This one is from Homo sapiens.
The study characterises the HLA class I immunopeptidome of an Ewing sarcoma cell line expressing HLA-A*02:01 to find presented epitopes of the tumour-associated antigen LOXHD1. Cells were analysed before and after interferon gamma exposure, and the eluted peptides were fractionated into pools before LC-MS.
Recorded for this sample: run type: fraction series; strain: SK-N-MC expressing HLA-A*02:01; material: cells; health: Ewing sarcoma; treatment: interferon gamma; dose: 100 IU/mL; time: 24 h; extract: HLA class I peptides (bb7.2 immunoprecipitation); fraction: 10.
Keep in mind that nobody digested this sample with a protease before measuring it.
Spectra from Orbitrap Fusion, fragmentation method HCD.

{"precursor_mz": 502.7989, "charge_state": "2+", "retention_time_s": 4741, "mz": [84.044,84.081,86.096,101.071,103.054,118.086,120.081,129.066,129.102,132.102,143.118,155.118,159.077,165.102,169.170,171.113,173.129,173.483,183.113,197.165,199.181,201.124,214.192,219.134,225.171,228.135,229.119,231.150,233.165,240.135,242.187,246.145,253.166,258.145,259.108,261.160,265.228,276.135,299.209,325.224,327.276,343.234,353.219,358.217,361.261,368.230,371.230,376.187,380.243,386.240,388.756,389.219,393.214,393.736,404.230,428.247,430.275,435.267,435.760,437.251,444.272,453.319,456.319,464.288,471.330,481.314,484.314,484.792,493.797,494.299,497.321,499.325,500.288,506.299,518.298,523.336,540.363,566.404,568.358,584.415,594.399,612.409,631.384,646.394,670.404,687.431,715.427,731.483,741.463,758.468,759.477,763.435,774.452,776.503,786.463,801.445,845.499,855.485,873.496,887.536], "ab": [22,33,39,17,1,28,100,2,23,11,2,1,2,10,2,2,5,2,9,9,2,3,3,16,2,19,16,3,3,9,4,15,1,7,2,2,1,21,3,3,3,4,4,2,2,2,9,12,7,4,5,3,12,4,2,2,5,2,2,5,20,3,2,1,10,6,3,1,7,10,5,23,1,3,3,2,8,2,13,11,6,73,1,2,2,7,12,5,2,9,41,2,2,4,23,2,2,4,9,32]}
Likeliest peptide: RLINAFASL (70%) / AARVVAFASL (25%)
Observed mass: 1003.583 Da
Peak labels, taking the likeliest candidate: {"Imm-L/I": 86.096, "Imm-F": 120.081, "y1": 132.102, "y2-H2O": 201.124, "y2": 219.134, "b2-NH3": 253.166, "b6++": 358.217, "b7++": 393.736, "b8-H2O++": 428.247, "b8++": 437.251, "precursor-H2O++": 493.797, "b4": 497.321, "a5": 540.363, "b5": 568.358, "a6": 687.431, "b6": 715.427, "a7": 758.468, "b7": 786.463, "a8": 845.499, "b8-H2O": 855.485, "b8": 873.496}
Further peaks fit a co-eluting peptide: KIGSIIFQV/2 at m/z 502.81, with y1 118.086, b2 242.187, y2 246.145, b3 299.209, b4 386.240, y3 393.214, b5 499.325, y4 506.299, b6 612.409, b7 759.477, y7 763.435, b8 887.536